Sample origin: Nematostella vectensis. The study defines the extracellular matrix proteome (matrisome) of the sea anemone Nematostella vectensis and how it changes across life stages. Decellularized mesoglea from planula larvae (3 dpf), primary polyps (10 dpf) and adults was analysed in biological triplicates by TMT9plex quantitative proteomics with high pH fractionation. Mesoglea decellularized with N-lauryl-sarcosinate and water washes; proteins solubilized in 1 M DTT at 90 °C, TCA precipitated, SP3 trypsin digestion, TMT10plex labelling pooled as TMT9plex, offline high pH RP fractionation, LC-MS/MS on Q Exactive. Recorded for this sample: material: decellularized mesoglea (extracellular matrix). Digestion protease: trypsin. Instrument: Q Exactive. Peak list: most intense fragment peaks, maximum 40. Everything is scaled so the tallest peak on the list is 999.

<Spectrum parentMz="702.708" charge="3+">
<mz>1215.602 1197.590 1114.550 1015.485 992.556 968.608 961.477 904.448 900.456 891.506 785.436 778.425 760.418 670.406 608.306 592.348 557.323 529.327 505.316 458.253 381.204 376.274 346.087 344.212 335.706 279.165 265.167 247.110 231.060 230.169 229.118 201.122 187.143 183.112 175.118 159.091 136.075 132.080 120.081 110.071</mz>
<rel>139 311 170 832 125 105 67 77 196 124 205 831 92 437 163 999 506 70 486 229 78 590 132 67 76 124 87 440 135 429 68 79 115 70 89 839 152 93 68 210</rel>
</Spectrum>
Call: (+229.16)-NNVIDDDVTLWSEK(+229.16) (99%)
Mods: a TMT 6/10/11-plex tag on the N-terminus and a TMT 6/10/11-plex tag on K14 | Calculated monoisotopic mass: 2105.1046 Da | Explained intensity: 82% | Cleavages seen: 13 of 13 | From protein: Tudor domain-containing protein (NEMVEDRAFT_v1g246510, A7SP53) | Position in protein: 1661-1674
What each peak is:
imm(W): 159.091
internal VT-H2O: 183.112
internal VT: 201.122
internal ID: 229.118
whole tag: 230.169
internal DD: 231.060
b1: 344.212
internal DDD: 346.087
y1: 376.274
y4-NH3++: 381.204
b2: 458.253
y2: 505.316
a3: 529.327
b3: 557.323
y3: 592.348
b4: 670.406
y4-H2O: 760.418
y4: 778.425
b5: 785.436
y5: 891.506
b6: 900.456
y6: 992.556
b7: 1015.485
b8: 1114.550
b9-H2O: 1197.590
b9: 1215.602